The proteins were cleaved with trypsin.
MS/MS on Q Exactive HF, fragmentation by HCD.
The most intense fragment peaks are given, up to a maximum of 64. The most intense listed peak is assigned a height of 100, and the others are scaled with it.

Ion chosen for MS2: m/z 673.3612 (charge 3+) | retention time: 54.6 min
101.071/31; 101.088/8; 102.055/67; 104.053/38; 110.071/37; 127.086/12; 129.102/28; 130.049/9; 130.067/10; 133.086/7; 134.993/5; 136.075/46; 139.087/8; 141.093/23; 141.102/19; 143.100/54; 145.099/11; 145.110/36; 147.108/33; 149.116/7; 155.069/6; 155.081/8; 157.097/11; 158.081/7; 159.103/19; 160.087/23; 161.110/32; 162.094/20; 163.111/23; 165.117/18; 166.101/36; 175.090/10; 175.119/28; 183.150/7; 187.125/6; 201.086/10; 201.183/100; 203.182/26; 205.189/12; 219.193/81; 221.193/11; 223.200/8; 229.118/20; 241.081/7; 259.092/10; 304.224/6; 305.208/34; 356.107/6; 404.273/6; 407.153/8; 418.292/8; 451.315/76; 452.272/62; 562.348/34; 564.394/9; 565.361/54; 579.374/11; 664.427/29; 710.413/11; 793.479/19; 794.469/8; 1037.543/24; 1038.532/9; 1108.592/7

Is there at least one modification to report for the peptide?
Yes, it carries an iTRAQ 8-plex tag on the N-terminus and an iTRAQ 8-plex tag on K12.

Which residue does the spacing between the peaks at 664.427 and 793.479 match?
Gap: 129.052 | Match: glutamate (E) | Residue mass: 129.043

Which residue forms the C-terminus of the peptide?
Lysine [K].

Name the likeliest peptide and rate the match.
{"(itraq8)-FIVEEDAEAMQK(itraq8)": 0.99}

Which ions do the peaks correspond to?
451.315 y1
102.055 immonium E
452.272 b1
565.361 b2
104.053 immonium M
562.348 y2-NH3
101.071 immonium Q
664.427 b3
1037.543 b6
793.479 b4
579.374 y2
710.413 y3
1108.592 b7

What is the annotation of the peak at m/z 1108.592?
The signal at m/z 1108.592 corresponds to b7, namely the first 7 residues (FIVEEDA), charge 1+.

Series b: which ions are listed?
b1, b2, b3, b4, b6 and b7.